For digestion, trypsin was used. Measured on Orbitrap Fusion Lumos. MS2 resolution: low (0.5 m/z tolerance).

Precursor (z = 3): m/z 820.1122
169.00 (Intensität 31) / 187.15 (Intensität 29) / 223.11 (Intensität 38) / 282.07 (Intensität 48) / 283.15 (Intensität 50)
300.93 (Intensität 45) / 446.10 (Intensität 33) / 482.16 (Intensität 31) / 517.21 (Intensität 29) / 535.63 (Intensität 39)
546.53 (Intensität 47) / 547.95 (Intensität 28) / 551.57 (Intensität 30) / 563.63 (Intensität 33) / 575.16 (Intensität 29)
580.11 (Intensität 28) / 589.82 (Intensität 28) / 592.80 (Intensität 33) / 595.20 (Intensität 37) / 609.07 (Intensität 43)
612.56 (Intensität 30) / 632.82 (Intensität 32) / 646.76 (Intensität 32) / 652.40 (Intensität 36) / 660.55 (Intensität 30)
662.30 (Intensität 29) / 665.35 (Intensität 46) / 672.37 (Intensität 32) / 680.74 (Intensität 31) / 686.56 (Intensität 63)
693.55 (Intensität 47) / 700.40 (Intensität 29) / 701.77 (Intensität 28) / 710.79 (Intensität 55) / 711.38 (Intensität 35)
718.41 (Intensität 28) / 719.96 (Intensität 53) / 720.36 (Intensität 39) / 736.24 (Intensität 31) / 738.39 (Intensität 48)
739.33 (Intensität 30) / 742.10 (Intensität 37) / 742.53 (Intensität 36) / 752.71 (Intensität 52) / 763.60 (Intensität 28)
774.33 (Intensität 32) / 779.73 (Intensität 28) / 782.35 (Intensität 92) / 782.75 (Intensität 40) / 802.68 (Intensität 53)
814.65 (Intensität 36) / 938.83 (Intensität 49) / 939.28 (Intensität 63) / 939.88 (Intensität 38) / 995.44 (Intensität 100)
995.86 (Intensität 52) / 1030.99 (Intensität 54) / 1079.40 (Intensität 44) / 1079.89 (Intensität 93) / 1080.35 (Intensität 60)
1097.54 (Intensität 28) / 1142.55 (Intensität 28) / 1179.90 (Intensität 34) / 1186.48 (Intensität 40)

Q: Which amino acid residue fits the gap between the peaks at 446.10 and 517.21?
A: Gap 71.11: alanine (A), residue mass 71.04.

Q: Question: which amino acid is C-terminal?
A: Lysine, symbol K.

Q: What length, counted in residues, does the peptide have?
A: Length: 24 residues.

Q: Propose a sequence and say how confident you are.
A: VSNPALEALGTFKADTINVAELGK
Probability correct: 99%
Other contenders: n/a

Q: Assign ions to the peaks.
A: b(2) = 187.15; b(3) = 300.93; y(4) = 446.10; y(5) = 517.21; b(13)(2+) = 665.35; b(14)(2+) = 700.40; b(7) = 711.38; y(21)(3+) = 720.36; y(15)(2+) = 782.75; y(18)(2+) = 939.28; y(19)(2+) = 995.44; y(20)(2+) = 1030.99; y(21)(2+) = 1079.89; y(23)(2+) = 1179.90

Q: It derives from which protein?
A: ABC-type transporter, periplasmic component: FeTfamily (H16_A0759, Q0KDL4), residues 307 to 330.